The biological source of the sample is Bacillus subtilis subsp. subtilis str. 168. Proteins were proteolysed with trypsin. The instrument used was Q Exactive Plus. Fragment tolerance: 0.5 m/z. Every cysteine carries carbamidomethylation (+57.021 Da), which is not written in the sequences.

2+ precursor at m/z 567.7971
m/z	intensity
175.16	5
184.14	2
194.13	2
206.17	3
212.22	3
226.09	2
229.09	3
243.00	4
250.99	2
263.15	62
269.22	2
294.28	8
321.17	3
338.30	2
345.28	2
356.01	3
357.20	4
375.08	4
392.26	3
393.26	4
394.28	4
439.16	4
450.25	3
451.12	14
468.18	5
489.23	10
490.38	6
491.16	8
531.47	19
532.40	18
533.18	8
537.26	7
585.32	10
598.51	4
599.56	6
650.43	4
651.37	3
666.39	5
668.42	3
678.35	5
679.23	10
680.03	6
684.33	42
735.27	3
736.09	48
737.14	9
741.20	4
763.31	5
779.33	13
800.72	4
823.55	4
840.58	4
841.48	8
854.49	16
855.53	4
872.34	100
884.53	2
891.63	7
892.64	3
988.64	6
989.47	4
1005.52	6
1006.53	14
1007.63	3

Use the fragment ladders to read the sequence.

Precursor record: m/z 567.7971 | charge 2+ | neutral mass 1133.580 Da.

For the y series, read from the C-terminus and start from water plus a proton (19.018):
y2 263.15: +244.13 = possibly D + E, or F + P, or L/I + M, or M(+15.99) + P
y3 394.28: +131.13 = M
y4 451.12: +56.84 = G
y6 678.35: +227.23 = possibly A + R, or K/Q + V, or L/I + N
y7 779.33: +100.98 = T
y9 1005.52: +226.19 = possibly E + P, or L/I + L/I
Last y ion to MH+: 129.07 = E

b series from the N-terminal end, starting value H+ (1.007):
b2 243.00: +241.99 = possibly E + L/I, or K/Q + N
b? 585.32: +342.32 = possibly R + W
b? 684.33: +99.01 = V
b? 872.34: +188.01 = possibly G + M, or S + T
Last b ion to whole peptide (MH+, less water): 244.24 = possibly D + E, or F + P, or L/I + M, or M(+15.99) + P

Joining the ladders at b 243.00 and y 1005.52: 112.93 = L/I
Joining the ladders at b 243.00 and y 779.33: 113.26 = L/I
Joining the ladders at b 585.32 and y 678.35: 128.08 = K/Q

From these steps alone: ELLT(K/Q)VGM[gap 244.13]. L stands for leucine or isoleucine, which have the same mass.

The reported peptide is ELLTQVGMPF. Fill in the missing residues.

244.13: PF, 244.121 by calculation
Its calculated mass is 1133.579 Da, and the precursor gives 1133.580.

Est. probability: 0.99
Fragment matches:
* 263.15 = y2
* 394.28 = y3
* 451.12 = y4
* 678.35 = y6
* 779.33 = y7
* 1005.52 = y9
* 243.00 = b2
* 585.32 = b5
* 684.33 = b6
* 872.34 = b8
* 338.30 = b3-H2O
* 439.16 = b4-H2O
* 666.39 = b6-H2O
* 854.49 = b8-H2O